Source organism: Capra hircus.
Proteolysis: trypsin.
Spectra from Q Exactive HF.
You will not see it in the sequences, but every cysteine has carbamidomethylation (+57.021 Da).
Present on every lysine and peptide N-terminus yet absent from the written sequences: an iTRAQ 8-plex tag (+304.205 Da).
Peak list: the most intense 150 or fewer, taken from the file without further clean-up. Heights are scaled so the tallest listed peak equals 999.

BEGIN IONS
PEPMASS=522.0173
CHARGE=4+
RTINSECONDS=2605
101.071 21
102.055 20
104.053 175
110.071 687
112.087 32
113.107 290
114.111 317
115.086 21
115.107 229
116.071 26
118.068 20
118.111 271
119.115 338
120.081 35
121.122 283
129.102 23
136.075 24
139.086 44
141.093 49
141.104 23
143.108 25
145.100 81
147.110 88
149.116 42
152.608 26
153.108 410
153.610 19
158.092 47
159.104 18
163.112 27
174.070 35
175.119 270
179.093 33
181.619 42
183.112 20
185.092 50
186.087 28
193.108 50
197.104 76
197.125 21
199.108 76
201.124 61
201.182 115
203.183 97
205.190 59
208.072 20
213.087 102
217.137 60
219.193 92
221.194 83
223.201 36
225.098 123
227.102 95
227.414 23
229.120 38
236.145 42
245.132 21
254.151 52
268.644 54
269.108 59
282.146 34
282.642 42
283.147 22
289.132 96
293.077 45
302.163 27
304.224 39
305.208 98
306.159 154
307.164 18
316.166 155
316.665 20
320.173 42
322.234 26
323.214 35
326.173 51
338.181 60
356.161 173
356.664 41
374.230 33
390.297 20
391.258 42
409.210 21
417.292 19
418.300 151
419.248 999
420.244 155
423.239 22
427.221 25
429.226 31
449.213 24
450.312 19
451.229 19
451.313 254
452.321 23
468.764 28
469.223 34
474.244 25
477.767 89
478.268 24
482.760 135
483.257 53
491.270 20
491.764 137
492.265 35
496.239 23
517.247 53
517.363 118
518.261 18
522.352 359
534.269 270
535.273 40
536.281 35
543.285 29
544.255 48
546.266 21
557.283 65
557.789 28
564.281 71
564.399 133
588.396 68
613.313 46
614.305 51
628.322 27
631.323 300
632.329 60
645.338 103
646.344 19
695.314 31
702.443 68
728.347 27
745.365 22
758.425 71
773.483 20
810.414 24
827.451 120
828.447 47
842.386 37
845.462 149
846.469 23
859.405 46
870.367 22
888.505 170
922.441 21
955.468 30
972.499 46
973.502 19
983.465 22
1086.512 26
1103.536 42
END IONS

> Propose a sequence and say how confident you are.
NPEISHMLNNPDIMR (prob. 0.99)

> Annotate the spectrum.
immonium E 102.055, immonium M 104.053, immonium H 110.071, immonium R-NH3 112.087, tag reporter 113.107, tag reporter 114.111, tag reporter 115.107, tag reporter 118.111, tag reporter 119.115, tag reporter 121.122, y(1)-NH3 158.092, y(1) 175.119, int(IS-H2O) 183.112, int(PD-CO) 185.092, int(SH-CO) 197.104, int(PE-CO) 199.108, int(IS) 201.124, int(PD) 213.087, int(ML-CO) 217.137, int(SH) 225.098, int(PE) 227.102, int(DI) 229.120, int(ML) 245.132, int(HM) 269.108, y(2)-NH3 289.132, y(2) 306.159, y(2) isotope 307.164, y(5)^2 316.166, y(5)^2 isotope 316.665, int(ISH-H2O) 320.173, int(PDI) 326.173, int(ISH) 338.181, a(1) 391.258, b(1) 419.248, int(PEIS) 427.221, int(ISHM) 469.223, b(6)-H2O^2 482.760, b(6)^2 491.764, b(6)^2 isotope 492.265, y(4)-NH3 517.247, y(4) 534.269, y(4) isotope 535.273, b(7)^2 557.283, b(7)^2 isotope 557.789, y(5)-H2O 613.313, y(5)-NH3 614.305, b(3)-NH3 628.322, y(5) 631.323, y(5) isotope 632.329, b(3) 645.338, b(3) isotope 646.344, int(PEISHM) 695.314, y(6)-NH3 728.347, y(6) 745.365, b(4) 758.425, b(5)-H2O 827.451, b(5)-H2O isotope 828.447, y(7)-NH3 842.386, b(5) 845.462, b(5) isotope 846.469, y(7) 859.405, y(8)-NH3 955.468, y(8) 972.499, y(8) isotope 973.502, y(9)-NH3 1086.512, y(9) 1103.536

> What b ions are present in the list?
b1, b3, b4, b5, b6 and b7.